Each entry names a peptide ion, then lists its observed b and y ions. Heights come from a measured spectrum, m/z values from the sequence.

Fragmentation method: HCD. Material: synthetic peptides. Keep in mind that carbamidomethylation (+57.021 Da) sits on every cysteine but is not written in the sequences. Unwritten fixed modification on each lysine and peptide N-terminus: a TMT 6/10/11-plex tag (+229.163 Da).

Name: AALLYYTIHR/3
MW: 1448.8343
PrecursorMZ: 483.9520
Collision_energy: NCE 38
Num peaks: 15
156.5926 2 y2++
175.1190 24 y1
213.1346 2 y3++
263.6584 2 y4++
301.2073 7 b1
312.1779 15 y2
345.1901 4 y5++
372.2444 46 b2
425.2619 18 y3
485.3285 100 b3
526.3096 45 y4
598.4125 71 b4
689.3729 37 y5
761.4759 16 b5
852.4363 14 y6

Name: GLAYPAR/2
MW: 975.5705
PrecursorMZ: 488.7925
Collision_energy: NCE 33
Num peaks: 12
175.1190 99 y1
246.1561 2 y2
287.1917 9 b1
343.2088 11 y3
400.2757 15 b2
471.3128 53 b3
506.2722 7 y4
577.3093 12 y5
634.3762 100 b4
690.3933 6 y6
731.4290 6 b5
802.4661 32 b6

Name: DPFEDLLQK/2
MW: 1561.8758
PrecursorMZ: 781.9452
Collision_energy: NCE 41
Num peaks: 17
345.1971 100 b1
376.2757 31 y1
442.2499 6 b2
504.3343 28 y2
561.3239 9 y7++
589.3184 8 b3
617.4184 18 y3
718.3609 9 b4
730.5024 17 y4
833.3879 51 b5
845.5294 7 y5
946.4719 14 b6
974.5720 4 y6
1059.5560 6 b7
1121.6404 2 y7
1187.6146 2 b8
1218.6931 12 y8

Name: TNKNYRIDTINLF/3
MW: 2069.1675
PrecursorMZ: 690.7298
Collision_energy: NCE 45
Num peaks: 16
166.0863 57 y1
279.1703 14 y2
331.2179 16 b1
401.7630 13 b3++
445.2608 12 b2
458.7845 43 b4++
540.3161 30 b5++
618.3667 23 b6++
674.9087 12 b7++
732.4222 100 b8++
782.9460 14 b9++
839.4880 9 b10++
896.5095 16 b11++
916.5616 4 b4
1079.6250 4 b5
1154.6205 4 y9

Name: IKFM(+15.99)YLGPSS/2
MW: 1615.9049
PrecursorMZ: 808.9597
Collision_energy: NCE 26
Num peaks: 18
193.0819 2 y2
290.1347 36 y3
343.2543 10 b1
347.1561 26 y4
460.2402 10 y5
579.3433 26 b5++
623.3035 4 y6
635.8853 100 b6++
664.3961 66 b7++
700.5121 6 b2
712.9224 3 b8++
756.4385 43 b9++
847.5806 3 b3
994.6160 3 b4
1157.6793 5 b5
1270.7634 8 b6
1274.6653 2 y9
1327.7848 8 b7

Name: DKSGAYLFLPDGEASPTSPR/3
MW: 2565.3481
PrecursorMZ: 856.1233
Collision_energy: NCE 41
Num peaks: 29
175.1190 4 y1
272.1717 8 y2
345.1971 6 b1
351.7312 1 b2++
359.2037 3 y3
395.2472 2 b3++
423.7579 10 b4++
459.2765 48 b5++
540.8081 100 b6++
557.3042 10 y5
597.3502 46 b7++
644.3362 6 y6
670.8843 9 b8++
702.4550 1 b2
715.3734 11 y7
727.4264 1 b9++
789.4871 1 b3
844.4159 1 y8
846.5085 2 b4
901.4374 22 y9
917.5457 8 b5
926.4983 1 b13++
1016.4644 6 y10
1080.6090 9 b6
1113.5171 18 y11
1193.6930 5 b7
1226.6012 2 y12
1340.7615 2 b8
1373.6696 1 y13

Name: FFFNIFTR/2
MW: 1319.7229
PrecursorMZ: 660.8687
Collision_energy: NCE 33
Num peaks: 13
175.1190 99 y1
276.1666 11 y2
377.2386 74 b1
423.2350 12 y3
524.3070 47 b2
536.3191 15 y4
671.3754 22 b3
785.4184 97 b4
797.4304 28 y6
898.5024 100 b5
944.4988 63 y7
1045.5708 41 b6
1146.6185 27 b7